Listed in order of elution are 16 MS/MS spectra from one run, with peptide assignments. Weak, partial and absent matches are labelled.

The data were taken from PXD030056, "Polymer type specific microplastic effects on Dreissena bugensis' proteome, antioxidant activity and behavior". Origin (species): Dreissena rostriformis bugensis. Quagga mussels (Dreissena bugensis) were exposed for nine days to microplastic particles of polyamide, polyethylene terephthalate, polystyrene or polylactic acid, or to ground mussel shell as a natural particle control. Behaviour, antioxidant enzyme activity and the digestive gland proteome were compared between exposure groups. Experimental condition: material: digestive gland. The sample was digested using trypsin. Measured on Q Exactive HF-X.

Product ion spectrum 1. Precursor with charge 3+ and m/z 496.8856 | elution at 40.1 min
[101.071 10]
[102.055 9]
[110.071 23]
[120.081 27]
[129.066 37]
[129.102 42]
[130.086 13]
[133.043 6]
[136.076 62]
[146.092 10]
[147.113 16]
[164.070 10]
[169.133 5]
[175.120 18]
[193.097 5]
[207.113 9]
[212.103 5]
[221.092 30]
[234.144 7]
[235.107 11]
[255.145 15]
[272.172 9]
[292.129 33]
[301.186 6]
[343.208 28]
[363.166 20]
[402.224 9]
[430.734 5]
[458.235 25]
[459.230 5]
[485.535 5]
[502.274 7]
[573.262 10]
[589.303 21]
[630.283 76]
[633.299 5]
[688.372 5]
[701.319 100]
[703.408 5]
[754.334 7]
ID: NPAEWHENNYSK (prob. 70%)
Assignments: immonium E 102.055 | immonium H 110.071 | y1-H2O 129.102 | y1-NH3 130.086 | immonium Y 136.076 | y1 147.113 | b2 212.103 | y2 234.144 | a3 255.145 | y10-H2O²⁺ 630.283 | y6 754.334

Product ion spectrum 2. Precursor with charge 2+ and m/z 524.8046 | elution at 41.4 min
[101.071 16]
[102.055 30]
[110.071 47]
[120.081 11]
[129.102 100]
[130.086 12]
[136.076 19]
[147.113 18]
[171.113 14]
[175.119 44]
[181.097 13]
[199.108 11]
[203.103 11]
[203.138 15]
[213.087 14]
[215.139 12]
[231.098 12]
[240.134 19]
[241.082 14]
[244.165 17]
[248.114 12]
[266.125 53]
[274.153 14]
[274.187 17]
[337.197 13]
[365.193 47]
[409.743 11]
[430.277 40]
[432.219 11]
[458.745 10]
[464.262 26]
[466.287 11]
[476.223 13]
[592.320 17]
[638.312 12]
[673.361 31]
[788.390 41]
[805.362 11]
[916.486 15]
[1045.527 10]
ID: KYEKPTVLA (prob. 40%)
Assignments: immonium E 102.055 | immonium Y 136.076 | y2 203.138 | b2-H2O 274.153

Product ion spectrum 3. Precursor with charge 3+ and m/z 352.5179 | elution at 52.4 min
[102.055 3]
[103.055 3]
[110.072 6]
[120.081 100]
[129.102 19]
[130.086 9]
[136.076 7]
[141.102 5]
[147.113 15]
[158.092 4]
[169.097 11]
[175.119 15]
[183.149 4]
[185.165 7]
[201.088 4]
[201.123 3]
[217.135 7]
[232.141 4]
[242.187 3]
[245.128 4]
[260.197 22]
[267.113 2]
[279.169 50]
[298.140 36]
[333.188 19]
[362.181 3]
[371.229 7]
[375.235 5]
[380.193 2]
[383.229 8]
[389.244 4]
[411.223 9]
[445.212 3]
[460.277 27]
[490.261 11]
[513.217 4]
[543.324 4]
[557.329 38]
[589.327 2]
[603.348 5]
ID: NFHNPITGR (prob. 45%)
Assignments: immonium H 110.072 | immonium F 120.081 | y1-NH3 158.092 | y1 175.119 | y2 232.141 | y3 333.188 | b6²⁺ 362.181 | b4 513.217 | y5 543.324

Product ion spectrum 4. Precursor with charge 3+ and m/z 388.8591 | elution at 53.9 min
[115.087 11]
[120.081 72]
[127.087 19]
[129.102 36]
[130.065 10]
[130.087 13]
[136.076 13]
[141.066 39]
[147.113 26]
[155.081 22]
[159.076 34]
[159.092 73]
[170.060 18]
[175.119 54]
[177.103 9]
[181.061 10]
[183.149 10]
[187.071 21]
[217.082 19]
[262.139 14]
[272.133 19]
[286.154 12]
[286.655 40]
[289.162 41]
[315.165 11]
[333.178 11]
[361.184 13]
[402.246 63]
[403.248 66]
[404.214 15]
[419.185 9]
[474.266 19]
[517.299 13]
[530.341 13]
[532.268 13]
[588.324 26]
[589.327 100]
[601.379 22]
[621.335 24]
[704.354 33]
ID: DEDGFANLRK (prob. 70%)
Assignments: immonium F 120.081 | y1-H2O 129.102 | y1-NH3 130.087 | y1 147.113 | a2 217.082 | y4 530.341 | y5 601.379

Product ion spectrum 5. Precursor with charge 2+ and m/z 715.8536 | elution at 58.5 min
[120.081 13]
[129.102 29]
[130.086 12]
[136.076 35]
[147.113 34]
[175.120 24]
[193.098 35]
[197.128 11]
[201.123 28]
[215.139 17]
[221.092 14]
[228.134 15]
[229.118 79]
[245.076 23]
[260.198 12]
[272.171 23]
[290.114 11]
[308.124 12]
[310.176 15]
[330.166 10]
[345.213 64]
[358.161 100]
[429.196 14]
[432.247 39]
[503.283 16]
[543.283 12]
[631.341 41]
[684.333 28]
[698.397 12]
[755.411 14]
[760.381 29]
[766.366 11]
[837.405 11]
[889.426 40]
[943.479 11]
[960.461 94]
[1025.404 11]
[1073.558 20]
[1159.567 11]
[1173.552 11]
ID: LDEIAEEAAASP(ox)AK (prob. 70%)
Assignments: y1-H2O 129.102 | y1-NH3 130.086 | y1 147.113 | a2 201.123 | b2 229.118 | int DE 245.076 | a3 330.166 | b3 358.161 | int DEIA 429.196 | y7 631.341 | y8 760.381 | y9 889.426 | y10 960.461

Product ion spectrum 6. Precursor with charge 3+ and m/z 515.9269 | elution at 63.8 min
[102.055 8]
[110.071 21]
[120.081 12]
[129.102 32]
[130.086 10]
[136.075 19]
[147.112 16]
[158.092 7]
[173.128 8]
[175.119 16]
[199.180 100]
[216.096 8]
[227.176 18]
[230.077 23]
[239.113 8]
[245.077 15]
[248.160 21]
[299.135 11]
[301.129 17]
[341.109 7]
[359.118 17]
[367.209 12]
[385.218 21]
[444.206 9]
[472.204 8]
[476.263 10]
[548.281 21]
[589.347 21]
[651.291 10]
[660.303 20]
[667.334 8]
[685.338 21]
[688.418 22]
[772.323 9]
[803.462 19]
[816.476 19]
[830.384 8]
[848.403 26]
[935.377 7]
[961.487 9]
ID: LLGGDELYHYHTK (prob. 99%)
Precursor error: -2.2 ppm
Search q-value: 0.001
Protein match: Phytanoyl-CoA dioxygenase (DPMN_145385, A0A9D4F5X2)
Residues: 104-116
Assignments: immonium E 102.055 | immonium H 110.071 | y1-H2O 129.102 | y1-NH3 130.086 | immonium Y 136.075 | y1 147.112 | a2 199.180 | b2 227.176 | int GGD 230.077 | int HT 239.113 | int DE 245.077 | y2 248.160 | int YH 301.129 | int GGDE 359.118 | y3-H2O 367.209 | y3 385.218 | y4 548.281 | y11-H2O²⁺ 651.291 | y11²⁺ 660.303 | y5-H2O 667.334 | y5 685.338 | y6 848.403 | y7 961.487

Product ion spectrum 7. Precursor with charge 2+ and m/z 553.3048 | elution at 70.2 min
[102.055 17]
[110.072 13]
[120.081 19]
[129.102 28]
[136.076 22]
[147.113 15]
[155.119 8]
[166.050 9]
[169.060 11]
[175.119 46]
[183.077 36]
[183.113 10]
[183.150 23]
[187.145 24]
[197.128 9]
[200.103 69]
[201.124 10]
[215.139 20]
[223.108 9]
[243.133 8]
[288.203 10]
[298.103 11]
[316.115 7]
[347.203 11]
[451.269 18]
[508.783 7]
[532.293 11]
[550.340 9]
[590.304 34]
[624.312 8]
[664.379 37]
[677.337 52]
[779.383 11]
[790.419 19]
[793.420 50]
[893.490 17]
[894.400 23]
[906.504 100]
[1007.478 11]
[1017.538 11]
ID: AQLENVYIR (prob. 99%)
Precursor error: +2.1 ppm
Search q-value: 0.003
Protein match: Small nuclear ribonucleoprotein Sm D3 (DPMN_100209, A0A9D4LH31)
Residues: 56-64
Assignments: immonium E 102.055 | immonium Y 136.076 | y1 175.119 | b2-NH3 183.077 | b2 200.103 | int LE-CO 215.139 | int LE 243.133 | y2 288.203 | y3 451.269 | y8-H2O²⁺ 508.783 | y4 550.340 | y5 664.379 | y6 793.420 | y7 906.504 | y8-NH3 1017.538

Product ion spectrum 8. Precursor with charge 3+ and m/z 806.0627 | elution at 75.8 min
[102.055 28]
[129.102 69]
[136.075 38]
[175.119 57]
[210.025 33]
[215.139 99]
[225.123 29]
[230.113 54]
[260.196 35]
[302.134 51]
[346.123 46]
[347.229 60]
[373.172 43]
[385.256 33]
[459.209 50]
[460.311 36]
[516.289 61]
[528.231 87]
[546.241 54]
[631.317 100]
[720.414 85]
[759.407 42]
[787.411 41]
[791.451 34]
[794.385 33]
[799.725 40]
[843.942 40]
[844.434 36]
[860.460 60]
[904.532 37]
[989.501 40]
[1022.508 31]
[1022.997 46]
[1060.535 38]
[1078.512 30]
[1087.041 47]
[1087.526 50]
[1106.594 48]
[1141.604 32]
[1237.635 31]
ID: ELENQDLRDELAETKDQVNR at M+1 (prob. 95%)
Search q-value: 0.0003
Protein match: Mitochondria-eating protein (DPMN_113029, A0A9D4QR75)
Residues: 93-112
Assignments: a1 102.055 | y1 175.119 | a2 215.139 | b2-H2O 225.123 | int AET 302.134 | y4 516.289 | y5 631.317 | y6 759.407 | p-H2O³⁺ 799.725 | y14²⁺ 843.942 | y7 860.460 | y8 989.501 | y17²⁺ 1022.508 | y9 1060.535 | y18-NH3²⁺ 1078.512

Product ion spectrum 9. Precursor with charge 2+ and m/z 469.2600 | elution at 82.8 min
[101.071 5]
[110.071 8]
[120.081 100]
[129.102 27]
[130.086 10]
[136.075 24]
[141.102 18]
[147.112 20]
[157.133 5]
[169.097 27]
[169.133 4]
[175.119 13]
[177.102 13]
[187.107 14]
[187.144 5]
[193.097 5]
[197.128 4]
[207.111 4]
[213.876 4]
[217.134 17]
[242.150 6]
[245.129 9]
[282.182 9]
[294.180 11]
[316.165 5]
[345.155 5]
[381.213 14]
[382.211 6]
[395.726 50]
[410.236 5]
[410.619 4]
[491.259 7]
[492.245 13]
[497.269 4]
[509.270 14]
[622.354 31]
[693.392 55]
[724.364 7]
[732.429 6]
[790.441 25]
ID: FPAIQSFK (prob. 99%)
Precursor error: -1.6 ppm
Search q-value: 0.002
Protein match: Sulfide:quinone oxidoreductase, mitochondrial (DPMN_095650, A0A9D4L8D2)
Residues: 164-171
Assignments: immonium Q 101.071 | immonium F 120.081 | y1-H2O 129.102 | y1-NH3 130.086 | int PA-CO 141.102 | y1 147.112 | int PA 169.097 | a2 217.134 | int IQ 242.150 | b2 245.129 | int PAI 282.182 | y2 294.180 | b3 316.165 | y3 381.213 | y7²⁺ 395.726 | int PAIQ 410.236 | y4-H2O 491.259 | y4-NH3 492.245 | int PAIQS 497.269 | y4 509.270 | y5 622.354 | y6 693.392 | y7 790.441

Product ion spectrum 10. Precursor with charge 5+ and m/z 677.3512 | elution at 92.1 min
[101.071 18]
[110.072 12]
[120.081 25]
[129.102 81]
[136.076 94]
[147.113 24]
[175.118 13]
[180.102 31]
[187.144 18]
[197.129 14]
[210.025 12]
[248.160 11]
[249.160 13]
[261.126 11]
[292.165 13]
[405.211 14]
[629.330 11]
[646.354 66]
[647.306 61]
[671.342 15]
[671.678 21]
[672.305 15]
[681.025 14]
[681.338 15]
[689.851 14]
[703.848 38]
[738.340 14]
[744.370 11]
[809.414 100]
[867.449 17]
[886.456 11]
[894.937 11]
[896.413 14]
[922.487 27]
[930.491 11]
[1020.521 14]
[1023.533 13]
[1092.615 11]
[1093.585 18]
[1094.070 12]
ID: YKDVVHIGYTDLPSRLPTQ(deam)SSTLYGNNITK at M+1 (prob. 40%); or YKDVVHIGYTDLPSRLPTQSSTLYGNNITK at M+2 (prob. 20%)
The 1 Da shift has two readings: isotope or deamidation.
Assignments (first sequence): immonium H 110.072 | y1-H2O 129.102 | immonium Y 136.076 | y1 147.113 | y2 248.160 | b2 292.165 | y7²⁺ 405.211 | y6-NH3 629.330 | y6 646.354 | y7 809.414

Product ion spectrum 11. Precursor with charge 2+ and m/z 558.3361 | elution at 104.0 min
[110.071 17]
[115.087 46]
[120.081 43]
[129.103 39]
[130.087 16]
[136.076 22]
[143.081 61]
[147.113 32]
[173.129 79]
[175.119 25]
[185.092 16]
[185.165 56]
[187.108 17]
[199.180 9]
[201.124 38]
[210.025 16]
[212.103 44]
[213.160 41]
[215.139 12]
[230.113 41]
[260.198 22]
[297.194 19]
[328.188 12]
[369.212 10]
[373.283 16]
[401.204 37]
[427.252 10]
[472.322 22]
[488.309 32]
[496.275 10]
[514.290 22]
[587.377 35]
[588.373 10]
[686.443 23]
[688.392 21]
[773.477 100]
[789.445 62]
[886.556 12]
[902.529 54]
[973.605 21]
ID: none found

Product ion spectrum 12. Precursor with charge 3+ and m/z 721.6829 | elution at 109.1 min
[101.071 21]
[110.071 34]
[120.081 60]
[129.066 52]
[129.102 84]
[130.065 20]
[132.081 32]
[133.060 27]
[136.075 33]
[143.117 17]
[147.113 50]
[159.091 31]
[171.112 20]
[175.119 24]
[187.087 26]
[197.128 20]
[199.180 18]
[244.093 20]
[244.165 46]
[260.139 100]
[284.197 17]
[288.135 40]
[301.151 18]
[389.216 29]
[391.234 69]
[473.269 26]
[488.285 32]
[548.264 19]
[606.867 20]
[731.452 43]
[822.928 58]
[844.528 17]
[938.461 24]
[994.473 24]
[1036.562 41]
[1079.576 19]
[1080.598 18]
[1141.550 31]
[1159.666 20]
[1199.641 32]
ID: TWDDPSVQHDIKYWPFK at M+1 (prob. 75%)
Assignments: immonium Q 101.071 | immonium H 110.071 | immonium F 120.081 | y1-H2O 129.102 | immonium Y 136.075 | y1 147.113 | immonium W 159.091 | a2 260.139 | b2 288.135 | y3 391.234 | y13²⁺ 822.928 | y8-NH3 1079.576

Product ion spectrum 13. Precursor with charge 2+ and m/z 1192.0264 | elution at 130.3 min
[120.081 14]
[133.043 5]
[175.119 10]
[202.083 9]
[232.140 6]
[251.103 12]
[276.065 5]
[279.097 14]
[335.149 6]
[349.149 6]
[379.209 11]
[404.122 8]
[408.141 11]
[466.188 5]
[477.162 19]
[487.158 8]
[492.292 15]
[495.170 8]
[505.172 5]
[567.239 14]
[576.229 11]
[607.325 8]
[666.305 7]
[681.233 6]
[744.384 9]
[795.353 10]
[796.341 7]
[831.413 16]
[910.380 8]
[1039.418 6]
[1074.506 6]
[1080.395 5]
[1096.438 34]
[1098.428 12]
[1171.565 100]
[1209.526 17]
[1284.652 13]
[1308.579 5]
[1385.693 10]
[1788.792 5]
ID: DYDSIC(cam)DQTLPGWSHDIFGR at M+1 (prob. 99%)
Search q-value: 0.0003
Protein match: Dipeptidyl peptidase 1 (DPMN_120443, A0A9D4JS42)
Residues: 116-135
Assignments: immonium F 120.081 | immonium C(cam) 133.043 | y1 175.119 | y2 232.140 | a2 251.103 | int C(cam)D 276.065 | b2 279.097 | y3 379.209 | int C(cam)DQ 404.122 | y4 492.292 | int C(cam)DQT 505.172 | b5-H2O 576.229 | y5 607.325 | y6 744.384 | y7 831.413 | y9 1074.506 | b9-H2O 1080.395 | y10 1171.565 | y11 1284.652 | y12 1385.693 | y15 1788.792

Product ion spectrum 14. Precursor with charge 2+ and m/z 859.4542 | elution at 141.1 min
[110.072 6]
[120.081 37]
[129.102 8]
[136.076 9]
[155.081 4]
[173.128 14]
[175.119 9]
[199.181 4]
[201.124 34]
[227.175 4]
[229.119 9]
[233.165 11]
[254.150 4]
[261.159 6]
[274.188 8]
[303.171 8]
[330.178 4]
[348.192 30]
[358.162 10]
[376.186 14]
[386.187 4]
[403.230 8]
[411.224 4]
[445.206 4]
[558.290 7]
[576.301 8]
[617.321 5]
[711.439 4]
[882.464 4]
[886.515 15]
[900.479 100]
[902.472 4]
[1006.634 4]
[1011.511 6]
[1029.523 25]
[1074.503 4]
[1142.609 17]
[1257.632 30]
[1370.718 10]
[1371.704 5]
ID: unknown

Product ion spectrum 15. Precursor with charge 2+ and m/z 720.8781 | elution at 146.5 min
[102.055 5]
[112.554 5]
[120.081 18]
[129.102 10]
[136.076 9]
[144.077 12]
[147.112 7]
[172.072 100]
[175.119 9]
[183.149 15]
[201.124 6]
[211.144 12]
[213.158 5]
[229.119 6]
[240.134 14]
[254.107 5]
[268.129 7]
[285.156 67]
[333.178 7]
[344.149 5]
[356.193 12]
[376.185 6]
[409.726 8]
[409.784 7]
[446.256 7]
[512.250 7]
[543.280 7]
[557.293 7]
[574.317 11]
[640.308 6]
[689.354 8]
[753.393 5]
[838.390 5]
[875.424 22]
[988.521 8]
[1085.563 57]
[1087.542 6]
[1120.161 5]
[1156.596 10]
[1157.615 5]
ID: (carb)-QIAPIWDQLGEK (prob. 90%)
Precursor error: +0.5 ppm
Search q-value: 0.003
Protein match: Protein disulfide-isomerase (DPMN_032325, A0A9D4M3R1)
Residues: 398-409
Assignments: immonium E 102.055 | y1-H2O 129.102 | a1 144.077 | y1 147.112 | b1 172.072 | int PI-CO 183.149 | int PI 211.144 | b2-NH3 268.129 | b2 285.156 | y3 333.178 | b3 356.193 | y4 446.256 | int PIWD 512.250 | y9²⁺ 543.280 | y5-NH3 557.293 | y5 574.317 | int PIWDQ 640.308 | y6 689.354 | int PIWDQL 753.393 | y7 875.424 | y8 988.521 | y9 1085.563 | y10 1156.596

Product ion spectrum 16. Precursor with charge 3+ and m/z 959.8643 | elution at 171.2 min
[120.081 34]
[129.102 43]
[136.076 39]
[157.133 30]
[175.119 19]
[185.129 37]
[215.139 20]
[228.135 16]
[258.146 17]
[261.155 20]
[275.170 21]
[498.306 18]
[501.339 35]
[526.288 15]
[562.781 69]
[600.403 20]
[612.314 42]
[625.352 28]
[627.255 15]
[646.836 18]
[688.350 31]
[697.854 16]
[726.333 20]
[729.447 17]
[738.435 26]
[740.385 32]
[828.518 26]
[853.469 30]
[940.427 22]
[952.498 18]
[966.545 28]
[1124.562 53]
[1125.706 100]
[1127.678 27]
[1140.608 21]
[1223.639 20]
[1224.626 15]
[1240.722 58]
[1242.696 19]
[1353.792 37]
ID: unassigned